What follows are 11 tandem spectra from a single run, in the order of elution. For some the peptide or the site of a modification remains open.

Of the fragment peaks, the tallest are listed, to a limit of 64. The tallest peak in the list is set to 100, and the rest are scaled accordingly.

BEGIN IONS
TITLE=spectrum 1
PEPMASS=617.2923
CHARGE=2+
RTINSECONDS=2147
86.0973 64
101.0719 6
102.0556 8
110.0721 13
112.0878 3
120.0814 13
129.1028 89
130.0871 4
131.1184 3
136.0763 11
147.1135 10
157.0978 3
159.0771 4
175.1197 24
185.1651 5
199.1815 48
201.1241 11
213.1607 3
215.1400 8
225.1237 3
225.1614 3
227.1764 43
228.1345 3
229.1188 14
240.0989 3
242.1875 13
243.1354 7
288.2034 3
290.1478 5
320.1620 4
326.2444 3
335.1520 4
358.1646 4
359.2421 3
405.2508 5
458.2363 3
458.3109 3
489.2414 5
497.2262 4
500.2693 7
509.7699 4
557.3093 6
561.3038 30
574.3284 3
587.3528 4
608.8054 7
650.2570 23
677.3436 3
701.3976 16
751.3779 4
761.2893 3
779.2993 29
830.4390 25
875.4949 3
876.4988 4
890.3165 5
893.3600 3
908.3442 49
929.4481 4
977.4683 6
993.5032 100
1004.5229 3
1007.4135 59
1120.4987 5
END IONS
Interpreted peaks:
175.12 y1 +R
290.15 y2 +D
650.26 y5 +GC[Propionamide]E
779.30 y6 +E
908.34 y7 +E
1007.41 y8 +V
1120.50 y9 +L
227.18 b2 +LL
326.24 b3 +V
761.29 y6-18
199.18 a2
185.17 LV-28 internal
201.12 VE-28 internal
213.16 LV internal
229.12 VE internal
358.16 VEE internal
86.10 L/I immonium
102.06 E immonium
112.09 R-17 immonium
First choice: LLVEEGC[Propionamide]EDR 70%; another sequence or form 30%

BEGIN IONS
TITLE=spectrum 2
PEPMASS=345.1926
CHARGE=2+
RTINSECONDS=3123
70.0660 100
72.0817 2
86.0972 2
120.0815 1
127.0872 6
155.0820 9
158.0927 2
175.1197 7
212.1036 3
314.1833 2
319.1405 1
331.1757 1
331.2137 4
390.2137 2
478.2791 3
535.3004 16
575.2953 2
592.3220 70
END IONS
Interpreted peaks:
175.12 y1 +R
331.21 y3 +GV
478.28 y4 +F
535.30 y5 +G
592.32 y6 +G
155.08 b2 +PG
212.10 b3 +G
158.09 y1-17
314.18 y3-17
575.30 y6-17
127.09 a2
319.14 GGFG internal
70.07 P immonium
72.08 V immonium
120.08 F immonium
First choice: PGGFGVR 99%
Mass error: +7.2 ppm

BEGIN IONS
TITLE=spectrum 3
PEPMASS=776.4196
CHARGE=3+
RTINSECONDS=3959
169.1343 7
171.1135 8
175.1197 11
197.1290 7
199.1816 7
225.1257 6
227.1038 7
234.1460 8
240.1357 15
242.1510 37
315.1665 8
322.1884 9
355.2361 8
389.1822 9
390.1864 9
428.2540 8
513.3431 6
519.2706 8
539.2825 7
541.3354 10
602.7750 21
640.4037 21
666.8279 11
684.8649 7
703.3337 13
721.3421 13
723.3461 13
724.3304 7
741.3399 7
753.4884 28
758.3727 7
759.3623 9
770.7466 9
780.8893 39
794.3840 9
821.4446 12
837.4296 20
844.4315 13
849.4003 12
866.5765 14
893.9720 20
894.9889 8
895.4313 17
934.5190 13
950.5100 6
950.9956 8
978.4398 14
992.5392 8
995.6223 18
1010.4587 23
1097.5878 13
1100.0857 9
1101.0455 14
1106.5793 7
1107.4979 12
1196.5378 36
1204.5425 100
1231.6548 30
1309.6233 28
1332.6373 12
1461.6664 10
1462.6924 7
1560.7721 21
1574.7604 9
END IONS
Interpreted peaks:
175.12 y1 +R
519.27 y4 +WSA
721.34 y5 +W[Oxidation]
849.40 y6 +Q
978.44 y7 +E
1107.50 y8 +E
1204.54 y9 +P
602.78 y9^2
1332.64 y10 +K
666.83 y10^2
1461.67 y11 +E
1574.76 y12 +I
844.43 y13^2 +I
893.97 y14^2 +V
950.51 y15^2 +L
1100.09 y18^2 +GEI
315.17 b3 +KGE
428.25 b4 +I
541.34 b5 +L
640.40 b6 +V
753.49 b7 +I
866.58 b8 +I
995.62 b9 +E
703.33 y5-18
513.34 a5
770.75 precursor-17^3
227.10 PE internal
First choice: KGEILVIIEKPEEQW[Oxidation]WSAR 85%; another sequence or form 15%
Mass error: +2.1 ppm

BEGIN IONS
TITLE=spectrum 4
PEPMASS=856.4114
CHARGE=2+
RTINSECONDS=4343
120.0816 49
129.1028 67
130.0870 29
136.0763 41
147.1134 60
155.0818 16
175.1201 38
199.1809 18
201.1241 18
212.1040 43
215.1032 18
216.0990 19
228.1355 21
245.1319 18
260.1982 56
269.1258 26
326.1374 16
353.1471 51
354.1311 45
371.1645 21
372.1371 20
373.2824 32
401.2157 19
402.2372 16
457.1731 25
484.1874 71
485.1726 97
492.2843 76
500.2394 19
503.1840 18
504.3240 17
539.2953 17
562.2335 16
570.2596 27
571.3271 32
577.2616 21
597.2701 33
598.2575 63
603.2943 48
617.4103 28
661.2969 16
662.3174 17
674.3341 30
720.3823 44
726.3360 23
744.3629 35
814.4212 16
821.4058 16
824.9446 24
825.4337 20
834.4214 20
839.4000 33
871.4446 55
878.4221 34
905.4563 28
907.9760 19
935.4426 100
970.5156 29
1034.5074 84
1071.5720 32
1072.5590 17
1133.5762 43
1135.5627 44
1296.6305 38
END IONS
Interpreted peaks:
147.11 y1 +K
492.28 y4 +PTF
720.38 y6 +PM
834.42 y7 +N
905.46 y8 +A
1034.51 y9 +E
1133.58 y10 +V
1296.63 y11 +Y
212.10 b2 +NP
269.13 b3 +G
129.10 y1-18
130.09 y1-17
562.23 b5-17
661.30 b6-17
120.08 F immonium
136.08 Y immonium
First choice: NPGFYVEANPMPTFK 90%
Mass error: +0.4 ppm

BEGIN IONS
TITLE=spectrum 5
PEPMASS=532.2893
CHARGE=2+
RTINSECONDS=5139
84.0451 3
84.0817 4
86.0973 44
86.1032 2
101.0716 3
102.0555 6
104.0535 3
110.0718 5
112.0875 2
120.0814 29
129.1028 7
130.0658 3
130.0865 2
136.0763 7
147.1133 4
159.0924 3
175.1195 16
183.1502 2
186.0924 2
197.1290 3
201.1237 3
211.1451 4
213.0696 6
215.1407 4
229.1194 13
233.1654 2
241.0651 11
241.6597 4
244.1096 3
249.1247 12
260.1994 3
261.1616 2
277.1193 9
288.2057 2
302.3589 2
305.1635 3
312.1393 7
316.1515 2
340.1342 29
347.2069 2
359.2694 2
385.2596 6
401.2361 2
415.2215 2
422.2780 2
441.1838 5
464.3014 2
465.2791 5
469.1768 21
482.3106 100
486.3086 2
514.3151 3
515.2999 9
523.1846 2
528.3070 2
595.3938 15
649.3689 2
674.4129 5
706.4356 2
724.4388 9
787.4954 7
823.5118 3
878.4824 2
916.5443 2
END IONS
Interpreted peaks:
175.12 y1 +R
288.21 y2 +I
385.26 y3 +P
482.31 y4 +P
241.66 y4^2
595.39 y5 +I
724.44 y6 +E
823.51 y7 +V
241.07 b2 +C[Pyro-carbamidomethyl]P
340.13 b3 +V
469.18 b4 +E
464.30 y4-18
465.28 y4-17
706.44 y6-18
213.07 a2
312.14 a3
441.18 a4
183.15 IP-28 internal
197.13 PV internal
201.12 VE-28 internal
211.15 IP internal
229.12 VE internal
84.05 E-18 immonium
86.10 L/I immonium
102.06 E immonium
112.09 R-17 immonium
First choice: C[Pyro-carbamidomethyl]PVEIPPIR 75%; another sequence or form 25%

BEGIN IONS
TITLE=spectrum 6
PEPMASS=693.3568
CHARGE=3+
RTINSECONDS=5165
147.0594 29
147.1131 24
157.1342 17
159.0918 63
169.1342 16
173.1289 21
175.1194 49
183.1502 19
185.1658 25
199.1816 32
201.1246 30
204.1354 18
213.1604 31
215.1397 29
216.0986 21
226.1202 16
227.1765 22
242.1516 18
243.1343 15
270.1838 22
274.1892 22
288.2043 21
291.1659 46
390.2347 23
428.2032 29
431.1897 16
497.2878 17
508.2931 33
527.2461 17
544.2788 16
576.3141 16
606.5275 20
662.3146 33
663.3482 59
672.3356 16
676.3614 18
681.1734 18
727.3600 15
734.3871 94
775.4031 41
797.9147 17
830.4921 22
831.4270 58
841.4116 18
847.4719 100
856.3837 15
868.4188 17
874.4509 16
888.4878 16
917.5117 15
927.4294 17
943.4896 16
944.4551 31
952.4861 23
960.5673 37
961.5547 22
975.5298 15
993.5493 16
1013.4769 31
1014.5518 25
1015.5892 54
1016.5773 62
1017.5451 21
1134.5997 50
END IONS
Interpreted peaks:
147.11 y1 +K
204.14 y2 +G
291.17 y3 +S
390.23 y4 +V
576.31 y5 +W
663.35 y6 +S
734.39 y7 +A
847.47 y8 +L
960.57 y9 +I
1134.60 y10 +C[Propionamide]
216.10 b2 +QS
431.19 b4 +SQ
544.28 b5 +I
672.34 b6 +Q
944.46 b9 +NSA
527.25 b5-17
856.38 b8-17
927.43 b9-17
159.09 W immonium
First choice: QSSQIQNSAC[Propionamide]ILASWVSGK 75%; another sequence or form 25%

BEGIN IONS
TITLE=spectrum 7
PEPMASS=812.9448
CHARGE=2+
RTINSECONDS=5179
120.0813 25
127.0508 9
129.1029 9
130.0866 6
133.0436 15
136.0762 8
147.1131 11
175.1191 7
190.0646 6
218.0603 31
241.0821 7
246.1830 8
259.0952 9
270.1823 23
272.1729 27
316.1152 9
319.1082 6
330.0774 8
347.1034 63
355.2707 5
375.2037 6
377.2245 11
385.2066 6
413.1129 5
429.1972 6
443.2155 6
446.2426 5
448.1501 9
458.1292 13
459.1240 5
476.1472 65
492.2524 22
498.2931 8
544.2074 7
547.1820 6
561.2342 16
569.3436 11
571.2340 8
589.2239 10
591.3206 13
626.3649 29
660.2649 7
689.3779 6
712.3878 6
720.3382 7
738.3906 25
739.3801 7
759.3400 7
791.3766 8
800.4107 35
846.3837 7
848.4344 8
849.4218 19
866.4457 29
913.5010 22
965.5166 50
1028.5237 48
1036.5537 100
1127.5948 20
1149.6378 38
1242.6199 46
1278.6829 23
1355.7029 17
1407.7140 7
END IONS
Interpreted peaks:
175.12 y1 +R
272.17 y2 +P
569.34 y5 +PSI
626.36 y6 +G
800.41 y7 +C[Propionamide]
913.50 y8 +L
1028.52 y9 +D
1127.59 y10 +V
1242.62 y11 +D
1355.70 y12 +L
270.18 b3 +VGI
498.29 b5 +LD
712.39 b7 +VD
129.10 a2
443.22 LDVD internal
First choice: VGILDVDLC[Propionamide]GPSIPR 90%
Mass error: +5.9 ppm

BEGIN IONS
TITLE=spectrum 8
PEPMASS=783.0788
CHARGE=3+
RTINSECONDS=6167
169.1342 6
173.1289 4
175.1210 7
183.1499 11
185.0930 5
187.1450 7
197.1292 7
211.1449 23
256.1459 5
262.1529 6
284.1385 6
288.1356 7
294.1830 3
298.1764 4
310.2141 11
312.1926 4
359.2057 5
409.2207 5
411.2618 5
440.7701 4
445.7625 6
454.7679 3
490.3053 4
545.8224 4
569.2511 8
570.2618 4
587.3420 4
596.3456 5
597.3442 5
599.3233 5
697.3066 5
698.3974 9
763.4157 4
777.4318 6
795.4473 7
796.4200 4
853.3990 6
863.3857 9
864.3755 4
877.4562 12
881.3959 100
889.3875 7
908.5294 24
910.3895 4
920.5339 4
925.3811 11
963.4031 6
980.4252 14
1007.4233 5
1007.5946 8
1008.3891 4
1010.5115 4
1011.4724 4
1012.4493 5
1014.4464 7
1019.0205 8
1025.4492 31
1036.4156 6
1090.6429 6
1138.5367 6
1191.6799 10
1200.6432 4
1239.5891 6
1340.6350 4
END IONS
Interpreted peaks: -
First choice: unassigned

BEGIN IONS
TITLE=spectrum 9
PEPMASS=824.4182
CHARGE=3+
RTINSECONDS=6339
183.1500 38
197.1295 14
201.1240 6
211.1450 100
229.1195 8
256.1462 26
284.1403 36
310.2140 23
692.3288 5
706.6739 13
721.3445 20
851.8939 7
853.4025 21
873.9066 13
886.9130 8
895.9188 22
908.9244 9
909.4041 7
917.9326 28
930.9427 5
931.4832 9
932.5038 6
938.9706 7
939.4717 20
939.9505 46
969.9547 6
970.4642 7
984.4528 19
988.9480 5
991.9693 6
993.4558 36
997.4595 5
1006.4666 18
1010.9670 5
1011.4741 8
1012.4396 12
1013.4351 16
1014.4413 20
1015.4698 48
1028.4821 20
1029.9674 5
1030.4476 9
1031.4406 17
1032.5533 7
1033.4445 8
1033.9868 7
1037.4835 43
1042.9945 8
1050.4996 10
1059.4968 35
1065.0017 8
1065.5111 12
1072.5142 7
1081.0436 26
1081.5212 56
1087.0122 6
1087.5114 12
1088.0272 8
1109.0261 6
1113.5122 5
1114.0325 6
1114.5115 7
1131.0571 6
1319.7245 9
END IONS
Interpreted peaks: -
First choice: no confident match

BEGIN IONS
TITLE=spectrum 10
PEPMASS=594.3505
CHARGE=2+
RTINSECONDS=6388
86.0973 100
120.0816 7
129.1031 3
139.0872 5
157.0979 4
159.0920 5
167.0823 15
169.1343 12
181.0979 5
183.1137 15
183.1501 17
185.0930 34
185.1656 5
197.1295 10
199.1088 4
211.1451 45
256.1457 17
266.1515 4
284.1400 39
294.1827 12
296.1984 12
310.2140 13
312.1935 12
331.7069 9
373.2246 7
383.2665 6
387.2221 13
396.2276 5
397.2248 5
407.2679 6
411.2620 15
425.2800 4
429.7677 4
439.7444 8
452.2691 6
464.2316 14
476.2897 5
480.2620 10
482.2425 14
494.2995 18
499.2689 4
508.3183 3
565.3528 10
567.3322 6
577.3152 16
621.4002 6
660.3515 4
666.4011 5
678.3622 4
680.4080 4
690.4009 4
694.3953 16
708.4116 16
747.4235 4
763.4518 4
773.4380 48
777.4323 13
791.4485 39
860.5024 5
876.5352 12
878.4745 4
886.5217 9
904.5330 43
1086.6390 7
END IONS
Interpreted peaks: -
First choice: none found

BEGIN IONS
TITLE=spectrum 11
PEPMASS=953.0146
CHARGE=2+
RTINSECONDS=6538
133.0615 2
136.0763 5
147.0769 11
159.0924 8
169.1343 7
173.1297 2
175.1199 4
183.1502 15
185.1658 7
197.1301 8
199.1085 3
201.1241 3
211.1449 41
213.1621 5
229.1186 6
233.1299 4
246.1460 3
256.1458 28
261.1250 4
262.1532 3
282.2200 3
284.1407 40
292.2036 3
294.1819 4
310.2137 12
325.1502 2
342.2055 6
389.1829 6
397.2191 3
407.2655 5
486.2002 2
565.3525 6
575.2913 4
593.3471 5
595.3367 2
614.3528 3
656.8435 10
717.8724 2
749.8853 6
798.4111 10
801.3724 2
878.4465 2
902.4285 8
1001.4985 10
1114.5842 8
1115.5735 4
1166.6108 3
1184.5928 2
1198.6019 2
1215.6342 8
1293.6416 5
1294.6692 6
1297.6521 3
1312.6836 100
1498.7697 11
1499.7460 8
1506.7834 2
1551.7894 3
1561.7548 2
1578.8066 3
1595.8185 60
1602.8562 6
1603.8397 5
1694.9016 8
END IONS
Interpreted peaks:
147.08 y1 +Q
246.15 y2 +V
902.43 y8
1001.50 y9 +V
1114.58 y10 +L
1215.63 y11 +T
1312.68 y12 +P
1498.77 y13 +W
1595.82 y14 +P
211.14 b2 +LP
310.21 b3 +V
407.27 b4 +P
593.35 b5 +W
1602.86 b14
229.12 y2-17
1198.60 y11-17
1294.67 y12-18
292.20 b3-18
183.15 a2
282.22 a3
565.35 a5
169.13 PV-28 internal
173.13 VT-28 internal
185.17 LV-28 internal
197.13 PV internal
199.11 PT internal
201.12 VT internal
213.16 LV internal
256.15 PW-28 internal
284.14 PW internal
294.18 PVP internal
136.08 Y immonium
159.09 W immonium
First choice: LPVPWPTLVTTFSYGVQ 99%
Mass error: +3.3 ppm

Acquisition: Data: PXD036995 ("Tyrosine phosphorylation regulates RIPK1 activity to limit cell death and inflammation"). Biological source: Homo sapiens. The study asks how tyrosine phosphorylation of RIPK1 regulates TNF-induced cell death and inflammation. For the proteomics part, Flag-tagged human RIPK1 was overexpressed in HEK293T cells and immunoprecipitated to identify associated proteins, including candidate kinases, by LC-MS/MS of excised gel bands. Proteolytic enzyme: trypsin. MS/MS on Orbitrap Fusion, fragmentation by HCD.